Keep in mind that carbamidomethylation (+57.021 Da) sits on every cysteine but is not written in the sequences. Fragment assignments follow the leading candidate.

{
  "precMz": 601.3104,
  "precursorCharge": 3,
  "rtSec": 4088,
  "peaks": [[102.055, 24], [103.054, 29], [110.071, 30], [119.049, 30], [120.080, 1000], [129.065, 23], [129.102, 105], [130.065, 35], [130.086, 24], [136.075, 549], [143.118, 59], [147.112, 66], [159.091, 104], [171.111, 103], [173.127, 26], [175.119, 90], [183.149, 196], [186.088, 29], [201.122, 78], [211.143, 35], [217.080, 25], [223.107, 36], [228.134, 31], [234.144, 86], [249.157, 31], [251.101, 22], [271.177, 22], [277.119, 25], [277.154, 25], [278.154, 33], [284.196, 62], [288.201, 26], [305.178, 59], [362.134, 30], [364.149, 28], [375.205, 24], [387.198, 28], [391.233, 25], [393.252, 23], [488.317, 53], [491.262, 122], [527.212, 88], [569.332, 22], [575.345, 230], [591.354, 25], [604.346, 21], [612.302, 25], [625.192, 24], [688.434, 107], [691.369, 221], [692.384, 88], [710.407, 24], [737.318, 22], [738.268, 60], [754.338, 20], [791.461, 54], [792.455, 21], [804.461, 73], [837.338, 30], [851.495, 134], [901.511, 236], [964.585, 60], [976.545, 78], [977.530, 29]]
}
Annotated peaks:
- y1, 147.112
- y2, 234.144
- y3, 305.178
- y4, 491.262
- y5, 604.346
- y6, 691.369
- y7, 804.461
- y8, 901.511
- b2, 251.101
- b4, 527.212
- b6, 754.338
- y1-H2O, 129.102
- y1-NH3, 130.086
- b3-H2O, 362.134
- b6-NH3, 737.318
- a2, 223.107
- internal IS-CO, 173.127
- internal PI-CO, 183.149
- internal IS, 201.122
- internal PI, 211.143
- internal SE, 217.080
- internal IN, 228.134
- internal EF, 277.119
- internal SEF, 364.149
- imm. E, 102.055
- imm. F, 120.080
- imm. Y, 136.075
- imm. W, 159.091
First choice: YSEFINFPISLWASK - confident
Modifications: none
Monoisotopic mass: 1800.9087 Da
Mass error: +0.4 ppm
Cleavages seen: 11 of 14
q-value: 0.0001
Stretches of unproven order: Y1-S2, E3-F4, I5-N6

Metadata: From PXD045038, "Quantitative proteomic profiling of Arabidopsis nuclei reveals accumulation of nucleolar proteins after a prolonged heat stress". Organism: Arabidopsis thaliana. Sample details: strain: Col-0; material: seedling nuclei; time: 15-day-old seedlings; medium: MS medium with 1% sucrose; extract: nuclear protein extract. Cleaved with trypsin. Measurements were performed with Q Exactive Plus as the instrument.